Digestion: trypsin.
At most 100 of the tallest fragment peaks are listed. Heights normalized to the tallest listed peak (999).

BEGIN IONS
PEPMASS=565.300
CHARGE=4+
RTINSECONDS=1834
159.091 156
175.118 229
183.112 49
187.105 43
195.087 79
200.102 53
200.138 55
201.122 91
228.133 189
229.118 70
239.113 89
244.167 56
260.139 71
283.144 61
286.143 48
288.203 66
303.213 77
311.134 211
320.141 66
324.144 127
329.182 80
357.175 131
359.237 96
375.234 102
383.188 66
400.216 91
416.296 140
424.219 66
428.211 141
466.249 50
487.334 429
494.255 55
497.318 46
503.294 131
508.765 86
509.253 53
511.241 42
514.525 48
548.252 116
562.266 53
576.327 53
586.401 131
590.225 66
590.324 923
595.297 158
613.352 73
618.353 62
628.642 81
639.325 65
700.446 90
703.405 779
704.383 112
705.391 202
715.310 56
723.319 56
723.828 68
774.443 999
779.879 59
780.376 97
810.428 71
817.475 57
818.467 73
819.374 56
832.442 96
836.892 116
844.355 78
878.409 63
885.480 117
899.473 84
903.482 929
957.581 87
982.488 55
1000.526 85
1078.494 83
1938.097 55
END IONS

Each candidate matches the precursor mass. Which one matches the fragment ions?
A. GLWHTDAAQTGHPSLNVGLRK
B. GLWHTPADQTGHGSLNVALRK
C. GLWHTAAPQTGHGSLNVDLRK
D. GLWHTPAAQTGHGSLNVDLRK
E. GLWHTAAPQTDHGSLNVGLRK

B; GLWHTPADQTGHGSLNVALRK.

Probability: 99%
Peak annotations: 303.213 [y2] | 416.296 [y3] | 487.334 [y4] | 244.167 [y4^2] | 586.401 [y5] | 700.446 [y6] | 957.581 [y9] | 576.327 [y11^2] | 832.442 [y16^2] | 494.255 [b4] | 595.297 [b5] | 878.409 [b8] | 723.319 [b14^2] | 779.879 [b15^2] | 836.892 [b16^2] | 200.138 [y3-17^2] | 618.353 [y12-17^2] | 159.091 [Imm-W] | 780.376 [b15^2 M+1]